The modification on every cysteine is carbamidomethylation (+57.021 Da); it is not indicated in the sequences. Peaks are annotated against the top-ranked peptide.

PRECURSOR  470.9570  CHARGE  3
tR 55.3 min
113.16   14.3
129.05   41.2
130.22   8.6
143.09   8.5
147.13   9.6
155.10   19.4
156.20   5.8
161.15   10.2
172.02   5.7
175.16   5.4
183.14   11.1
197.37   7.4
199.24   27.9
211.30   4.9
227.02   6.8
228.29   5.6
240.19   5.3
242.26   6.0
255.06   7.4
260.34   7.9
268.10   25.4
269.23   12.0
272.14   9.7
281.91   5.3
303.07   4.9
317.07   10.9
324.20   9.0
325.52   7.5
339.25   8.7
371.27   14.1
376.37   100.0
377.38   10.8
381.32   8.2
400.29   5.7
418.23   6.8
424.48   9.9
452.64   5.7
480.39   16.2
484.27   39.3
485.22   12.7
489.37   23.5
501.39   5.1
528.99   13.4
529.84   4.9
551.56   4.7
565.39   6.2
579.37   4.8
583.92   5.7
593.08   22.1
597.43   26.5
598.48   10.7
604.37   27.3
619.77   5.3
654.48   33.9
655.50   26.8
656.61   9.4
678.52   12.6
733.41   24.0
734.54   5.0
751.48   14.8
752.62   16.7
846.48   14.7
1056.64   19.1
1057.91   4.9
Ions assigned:
  147.13 y1+
  260.34 y2+
  418.23 y4+
  489.37 y5+
  604.37 y6+
  733.41 y7+
  846.48 y8+
  480.39 y9++
  1056.64 y10+
  528.99 y10++
  593.08 y11++
  565.39 b5+
  678.52 b6+
  129.05 y1-H2O+
  242.26 y2-H2O+
  400.29 y4-H2O+
  583.92 y11-H2O++
  199.24 a2+
  734.54 y7+ isotope
Best hit: LLKPLLEDAGTLK
Conf.: secure, 99%
Molecular formula: C65H115N15O19
Calculated monoisotopic mass: 1409.8494 Da
Precursor mass error: -0.1 ppm
Matched intensity: 33%
Bond coverage: 10 of 12
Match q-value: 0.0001
From protein: DNA polymerase I (polA, A0A1S1P3R8)
Precursor neutral mass: 1409.849 Da
Order not shown by the fragments: G10-T11

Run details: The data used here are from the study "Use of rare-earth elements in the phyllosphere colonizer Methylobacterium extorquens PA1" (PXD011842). Material from Methylorubrum extorquens PA1 was analysed. Conditions of this sample: strain: PA1; material: bacterial cells. The peptides result from digestion with trypsin. Spectra were recorded on Orbitrap Fusion using HCD fragmentation. Fragment m/z values are accurate only to about 0.5.